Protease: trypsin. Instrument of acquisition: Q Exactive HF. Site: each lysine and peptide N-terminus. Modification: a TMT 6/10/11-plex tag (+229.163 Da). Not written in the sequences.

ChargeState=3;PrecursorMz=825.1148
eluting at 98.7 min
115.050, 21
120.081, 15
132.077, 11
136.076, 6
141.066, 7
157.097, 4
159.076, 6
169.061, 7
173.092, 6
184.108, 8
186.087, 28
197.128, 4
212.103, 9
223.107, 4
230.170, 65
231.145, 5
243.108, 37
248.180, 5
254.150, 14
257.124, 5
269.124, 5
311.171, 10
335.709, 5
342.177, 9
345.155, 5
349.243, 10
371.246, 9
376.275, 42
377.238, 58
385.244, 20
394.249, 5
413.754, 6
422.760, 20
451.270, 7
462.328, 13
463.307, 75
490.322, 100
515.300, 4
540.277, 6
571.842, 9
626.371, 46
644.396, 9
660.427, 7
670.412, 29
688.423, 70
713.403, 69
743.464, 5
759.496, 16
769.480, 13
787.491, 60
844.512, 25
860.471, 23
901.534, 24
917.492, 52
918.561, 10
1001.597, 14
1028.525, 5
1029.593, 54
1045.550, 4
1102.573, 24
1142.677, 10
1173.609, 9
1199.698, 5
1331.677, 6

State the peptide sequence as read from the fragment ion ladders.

The precursor appears at m/z 825.1148 with charge 3+; its neutral mass is 2472.323 Da.

y ladder from the C-terminus, baseline water + proton = 19.018:
y1 376.275: +357.257 = K(+229.16)
y2 463.307: +87.032 = S
y3 626.371: +163.064 = Y
y4 713.403: +87.032 = S
y5 860.471: +147.068 = F
y6 917.492: +57.021 = G
y7 1045.550: +128.058 = Q
y8 1102.573: +57.023 = G
y9 1173.609: +71.036 = A
y11 1331.677: +158.068 = a gap consistent with A + S, or G + T
Taking the last y ion from MH+ leaves 1141.65 = a gap, left open

b ladder, starting at 1.007 for a proton, read from the N-terminus:
b1 377.238: +376.231 = F with the terminal +229.16
b2 490.322: +113.084 = L/I
b4 688.423: +198.101 = a gap consistent with P + T
b5 787.491: +99.068 = V
b6 844.512: +57.021 = G
b7 901.534: +57.022 = G
b8 1029.593: +128.059 = Q
b9 1142.677: +113.084 = L/I
b10 1199.698: +57.021 = G

From b 1199.698, y 1173.609 and the neutral mass: 101.03 = T

Together the steps give FL[198.101]VGGQLGTAGQGFSYSK, with each open stretch written as its mass. Leu and Ile weigh the same, so both are written L.

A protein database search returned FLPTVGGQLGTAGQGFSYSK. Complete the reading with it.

The gap of 198.101 is PT, calculated 198.100.
The peptide's calculated mass is 2472.342 Da.

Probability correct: 0.99
Interpreted peaks: y1 376.275, y2 463.307, y3 626.371, y4 713.403, y5 860.471, y6 917.492, y7 1045.550, y8 1102.573, y9 1173.609, y11 1331.677, b1 377.238, b2 490.322, b4 688.423, b5 787.491, b6 844.512, b7 901.534, b8 1029.593, b9 1142.677, b10 1199.698, y7-NH3 1028.525, b4-H2O 670.412, b5-H2O 769.480, a1 349.243, a2 462.328, a4 660.427, a5 759.496, a8 1001.597, int. GG 115.050, int. GT-H2O 141.066, int. VG 157.097, int. GT 159.076, int. TA 173.092, int. GQ 186.087, int. GGQ 243.108, int. AGQ 257.124, int. VGGQ 342.177, int. PTVGGQ 540.277, imm F 120.081, imm Y 136.076, tag ion 230.170